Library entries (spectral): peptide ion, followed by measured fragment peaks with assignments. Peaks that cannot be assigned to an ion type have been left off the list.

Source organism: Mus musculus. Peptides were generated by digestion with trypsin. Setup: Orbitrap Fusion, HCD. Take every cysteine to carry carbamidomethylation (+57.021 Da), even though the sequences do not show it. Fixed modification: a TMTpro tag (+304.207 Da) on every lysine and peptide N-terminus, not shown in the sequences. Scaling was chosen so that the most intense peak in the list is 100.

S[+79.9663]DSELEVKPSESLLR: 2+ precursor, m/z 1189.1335
112.087 1 imm R-NH3
175.119 5 y1
305.214 4 tag ion
488.320 4 y4
489.262 6 b2-H3PO4
587.241 2 b2
704.396 1 y6
705.337 2 b4-H3PO4
787.977 1 y11++
801.448 11 y7
818.420 1 b5-H3PO4
896.013 4 y13++
947.466 2 b6-H3PO4
1046.533 3 b7-H3PO4
1140.142 100 prec-H3PO4++
1233.745 4 y8
1332.820 4 y9
1461.856 1 y10
1478.835 4 b8-H3PO4
1574.940 2 y11
1791.032 6 y13
2105.181 2 b14-H3PO4
Confidence in the match: 0.99